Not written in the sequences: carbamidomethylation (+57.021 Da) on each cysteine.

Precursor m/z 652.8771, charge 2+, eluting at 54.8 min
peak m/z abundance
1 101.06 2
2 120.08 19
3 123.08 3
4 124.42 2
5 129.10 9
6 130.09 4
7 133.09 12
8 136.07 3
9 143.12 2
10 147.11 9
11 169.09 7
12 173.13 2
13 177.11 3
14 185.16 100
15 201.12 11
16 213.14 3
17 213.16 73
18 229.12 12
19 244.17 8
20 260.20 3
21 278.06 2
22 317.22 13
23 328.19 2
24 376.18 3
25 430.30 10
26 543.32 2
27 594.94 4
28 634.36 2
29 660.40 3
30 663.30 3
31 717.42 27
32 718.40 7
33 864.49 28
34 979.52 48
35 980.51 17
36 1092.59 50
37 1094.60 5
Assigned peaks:
120.08	F immonium
129.10	y1-H2O
130.09	y1-NH3
147.11	y1
185.16	a2
201.12	internal-ID-CO
213.16	b2
229.12	internal-ID
260.20	y2
317.22	y3
328.19	internal-VID
430.30	y4
660.40	y6
717.42	y7
864.49	y8
979.52	y9
1092.59	y10
ID: LVIDFGTEIGIK - 0.99
PTMs: none
Molecular formula: C61H101N13O18
Monoisotopic mass: 1303.7388 Da
Explained intensity: 82%
Backbone bonds with an ion: 9 of 11
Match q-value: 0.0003
Precursor neutral mass: 1303.740 Da
Order taken from the database: L1-V2, T7-E8

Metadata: The sample was prepared from Bacillus subtilis. The study compares the proteome of Bacillus subtilis grown in two biofilm modes, pellicle biofilm and swarming, and the bacterial response to cerium oxide and SiO2 nanoparticles at high and low concentrations in each mode. Shotgun proteomics was used to find differences linked to growth mode, such as sporulation, and to nanoparticle exposure, such as iron homeostasis. Sample details: strain: NCIB3610. Peptides were produced with trypsin as the protease. Source instrument: Q Exactive.